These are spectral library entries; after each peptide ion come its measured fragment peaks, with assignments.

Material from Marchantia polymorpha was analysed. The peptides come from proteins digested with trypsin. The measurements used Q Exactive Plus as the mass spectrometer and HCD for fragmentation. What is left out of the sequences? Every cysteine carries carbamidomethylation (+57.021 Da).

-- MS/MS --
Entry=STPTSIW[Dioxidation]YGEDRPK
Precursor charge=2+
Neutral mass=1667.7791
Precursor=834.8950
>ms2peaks
	101.194 <3>
	118.740 <4>
	143.081 <4>
	161.092 <9> a2
	171.113 <6> int TP-28
	186.941 <3>
	189.086 <7> b2
	199.107 <13> int TP
	202.849 <3>
	266.773 <5>
	268.128 <7> b3-18
	275.283 <4>
	286.138 <6> b3
	381.213 <4>
	400.265 <9> y3
	418.092 <3>
	534.078 <3>
	617.281 <6>
	641.805 <7> y10(2+)
	683.696 <4>
	692.332 <5> y11(2+)
	701.351 <9> y6
	701.619 <4>
	731.846 <9> y12-18(2+)
	740.729 <7>
	740.855 <100> y12(2+)
	782.383 <4> y13-18(2+)
	825.892 <8> precursor-18(2+)
	864.410 <11> y7
	1065.456 <10> y8-17
	1067.448 <4>
	1068.241 <4>
	1082.485 <18> y8
	1186.190 <4>
	1195.552 <10> y9
	1282.588 <13> y10
	1383.662 <6> y11
	1396.703 <4>
	1480.682 <9> y12
Reliability: highly likely, 90%

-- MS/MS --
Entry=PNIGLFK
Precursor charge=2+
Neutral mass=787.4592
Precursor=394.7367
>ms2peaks
	110.071 <13>
	115.086 <12>
	120.080 <60> imm. F
	129.102 <61> y1-18
	130.086 <46> y1-17
	147.112 <67> y1
	167.081 <26>
	175.119 <20>
	184.107 <20> a2
	195.148 <10>
	197.127 <8>
	200.138 <9> int NI-28
	212.102 <100> b2
	228.134 <20> int NI
	231.112 <21>
	276.169 <11> y2-18
	280.165 <11>
	281.662 <12>
	284.196 <15> int IGL
	285.154 <27> int NIG
	288.082 <9>
	294.180 <72> y2
	325.186 <11> b3
	329.183 <12>
	365.180 <20> b4-17
	382.207 <19> b4
	386.222 <23> precursor-17(2+)
	392.731 <12>
	398.241 <11> int NIGL
	402.243 <13>
	407.265 <11> y3
	425.258 <11>
	464.285 <57> y4
	467.295 <13> a5
	478.263 <8> b5-17
	495.290 <9> b5
	562.317 <8>
	577.367 <53> y5
	674.385 <24> y6-17
	691.411 <94> y6
Reliability: almost certain, 99%